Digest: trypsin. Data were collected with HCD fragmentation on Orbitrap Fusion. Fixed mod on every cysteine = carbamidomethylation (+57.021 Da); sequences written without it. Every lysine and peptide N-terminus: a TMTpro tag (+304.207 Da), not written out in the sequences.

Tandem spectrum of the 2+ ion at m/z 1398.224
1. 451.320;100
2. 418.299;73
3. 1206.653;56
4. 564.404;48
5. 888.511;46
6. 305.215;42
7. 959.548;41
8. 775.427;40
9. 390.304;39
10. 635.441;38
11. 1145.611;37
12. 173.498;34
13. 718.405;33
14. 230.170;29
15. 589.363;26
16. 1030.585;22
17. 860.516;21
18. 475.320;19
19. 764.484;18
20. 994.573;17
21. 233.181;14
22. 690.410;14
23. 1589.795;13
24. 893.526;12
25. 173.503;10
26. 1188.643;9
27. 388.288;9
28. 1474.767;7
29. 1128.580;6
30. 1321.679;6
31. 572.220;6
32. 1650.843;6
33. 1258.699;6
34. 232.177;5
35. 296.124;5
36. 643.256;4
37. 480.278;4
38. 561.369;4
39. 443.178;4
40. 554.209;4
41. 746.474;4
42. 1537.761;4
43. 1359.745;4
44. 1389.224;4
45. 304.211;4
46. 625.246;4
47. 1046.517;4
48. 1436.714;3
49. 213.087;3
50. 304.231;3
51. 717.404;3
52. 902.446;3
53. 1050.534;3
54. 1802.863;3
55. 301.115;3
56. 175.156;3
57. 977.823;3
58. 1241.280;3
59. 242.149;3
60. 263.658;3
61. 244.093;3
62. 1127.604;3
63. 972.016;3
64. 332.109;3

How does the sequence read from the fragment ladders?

The 2+ precursor at m/z 1398.224 corresponds to a neutral mass of 2794.433 Da.

y ions read from the C-terminal end; the starting point is water plus a proton (19.018):
y1 451.320: +432.302 = K(+304.21)
y2 564.404: +113.084 = L/I
y3 635.441: +71.037 = A
y4 764.484: +129.043 = E
y5 893.526: +129.042 = E
y6 994.573: +101.047 = T
y8 1206.653: +212.080 = perhaps D + P (order unknown)
y9 1321.679: +115.026 = D
y10 1436.714: +115.035 = D
y11 1537.761: +101.047 = T
y12 1650.843: +113.082 = L/I
Gap from the last y ion to MH+: 1144.60 = residues not identified by this step

b ladder as read from the N-terminus, with a proton (1.007) as the base:
b1 418.299: +417.292 = L/I with the terminal +304.21
b2 475.320: +57.021 = G
b3 589.363: +114.043 = N
b4 718.405: +129.042 = E
b5 775.427: +57.022 = G
b6 888.511: +113.084 = L/I
b7 959.548: +71.037 = A
b8 1030.585: +71.037 = A
b9 1145.611: +115.026 = D
b10 1258.699: +113.088 = L/I
b11 1359.745: +101.046 = T
b12 1474.767: +115.022 = D
b13 1589.795: +115.028 = D

Together the steps give LGNEGLAADLTDD<212.080>TEEALK, with each open stretch written as its mass. Read L as L or I.

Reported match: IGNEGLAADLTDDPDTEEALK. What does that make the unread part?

Gap 212.080 -> PD (212.080)
Calculated mass 2794.437 Da; observed 2794.433 Da.

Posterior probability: 99%
Labelled peaks:
| m/z | ion |
|---|---|
| 213.09 | internal DP |
| 242.15 | internal GLA |
| 244.09 | internal NE |
| 301.12 | internal GNE |
| 305.22 | cleaved tag |
| 332.11 | internal TDD |
| 390.30 | a1 |
| 418.30 | b1 |
| 443.18 | internal PDTE |
| 451.32 | y1 |
| 475.32 | b2 |
| 561.37 | a3 |
| 564.40 | y2 |
| 572.22 | internal PDTEE |
| 589.36 | b3 |
| 635.44 | y3 |
| 643.26 | internal PDTEEA |
| 690.41 | a4 |
| 718.41 | b4 |
| 746.47 | y4-H2O |
| 764.48 | y4 |
| 775.43 | b5 |
| 860.52 | a6 |
| 888.51 | b6 |
| 893.53 | y5 |
| 959.55 | b7 |
| 994.57 | y6 |
| 1030.59 | b8 |
| 1127.60 | b9-H2O |
| 1128.58 | b9-NH3 |
| 1145.61 | b9 |
| 1188.64 | y8-H2O |
| 1206.65 | y8 |
| 1258.70 | b10 |
| 1321.68 | y9 |
| 1359.75 | b11 |
| 1389.22 | precursor-H2O 2+ |
| 1436.71 | y10 |
| 1474.77 | b12 |
| 1537.76 | y11 |
| 1589.80 | b13 |
| 1650.84 | y12 |